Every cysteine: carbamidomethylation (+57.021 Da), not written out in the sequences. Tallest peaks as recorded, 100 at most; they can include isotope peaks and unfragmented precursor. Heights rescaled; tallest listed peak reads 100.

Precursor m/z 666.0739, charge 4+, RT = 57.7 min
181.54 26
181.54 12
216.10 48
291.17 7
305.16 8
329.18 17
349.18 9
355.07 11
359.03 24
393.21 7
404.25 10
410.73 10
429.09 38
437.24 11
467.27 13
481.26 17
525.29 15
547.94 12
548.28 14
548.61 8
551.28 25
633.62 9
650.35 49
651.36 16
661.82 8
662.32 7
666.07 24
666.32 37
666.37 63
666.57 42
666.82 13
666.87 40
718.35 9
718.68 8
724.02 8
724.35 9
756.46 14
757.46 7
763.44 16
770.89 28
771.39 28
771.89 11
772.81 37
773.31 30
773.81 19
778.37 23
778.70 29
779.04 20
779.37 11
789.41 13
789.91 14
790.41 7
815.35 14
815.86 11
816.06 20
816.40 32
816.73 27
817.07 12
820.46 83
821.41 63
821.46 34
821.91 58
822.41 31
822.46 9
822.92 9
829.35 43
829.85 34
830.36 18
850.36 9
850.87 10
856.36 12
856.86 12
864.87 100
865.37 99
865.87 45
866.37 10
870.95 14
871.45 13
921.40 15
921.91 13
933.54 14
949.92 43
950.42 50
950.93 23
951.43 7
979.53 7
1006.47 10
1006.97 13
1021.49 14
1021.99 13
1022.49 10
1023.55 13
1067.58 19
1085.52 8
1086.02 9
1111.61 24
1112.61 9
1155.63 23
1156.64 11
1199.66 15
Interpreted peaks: nothing assigned
Potential peptides: not identified
Precursor neutral mass: 2660.266 Da

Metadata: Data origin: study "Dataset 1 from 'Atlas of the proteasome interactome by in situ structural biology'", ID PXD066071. This sample is of Homo sapiens origin. Experimental condition: treatment: in situ SDA crosslinking with UV; fraction: SEC fraction 5. The proteins underwent trypsin digestion. The instrument in this experiment was Orbitrap Eclipse.